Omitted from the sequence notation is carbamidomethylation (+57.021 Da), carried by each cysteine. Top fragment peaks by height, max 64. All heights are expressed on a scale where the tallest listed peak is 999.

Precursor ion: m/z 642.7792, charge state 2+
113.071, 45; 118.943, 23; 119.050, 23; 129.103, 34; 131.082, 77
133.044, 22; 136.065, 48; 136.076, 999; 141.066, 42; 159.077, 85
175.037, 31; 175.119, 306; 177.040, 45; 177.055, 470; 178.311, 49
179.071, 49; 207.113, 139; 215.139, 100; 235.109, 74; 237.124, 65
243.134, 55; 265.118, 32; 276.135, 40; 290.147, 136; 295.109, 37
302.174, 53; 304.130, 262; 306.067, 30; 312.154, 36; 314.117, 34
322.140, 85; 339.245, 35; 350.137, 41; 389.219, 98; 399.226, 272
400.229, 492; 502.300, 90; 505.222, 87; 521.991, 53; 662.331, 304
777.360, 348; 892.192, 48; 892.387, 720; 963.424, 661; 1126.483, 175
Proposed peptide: GTYADDCLVDR
Confidence: 99%
Formula: C52H81N15O21S; Mass error: -1.1 ppm; Matched intensity: 69%; Order not shown by the fragments: G1-T2
Annotated peaks: 131.082 a2; 133.044 C(cam) immonium; 136.076 Y immonium; 141.066 b2-H2O; 159.077 b2; 175.119 y1; 207.113 internal YA-CO; 235.109 internal YA; 237.124 internal TY-CO; 265.118 internal TY; 290.147 y2; 304.130 b3-H2O; 322.140 b3; 350.137 internal YAD; 389.219 y3; 502.300 y4; 662.331 y5; 777.360 y6; 892.387 y7; 963.424 y8; 1126.483 y9

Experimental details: The material is from Arabidopsis thaliana. Recorded for this sample: genotype: PRR9:PRR9-GFP transgenic; material: seedlings; treatment: blue light 40 µmol m-2 s-1; time: 5 h blue light from ZT0 (ZT5); medium: MS medium with 3% sucrose; extract: GFP-Trap immunoprecipitation of PRR9-GFP, on-bead trypsin digest. The enzyme used for digestion was trypsin. Precursors were fragmented using HCD; instrument: Orbitrap Fusion Lumos.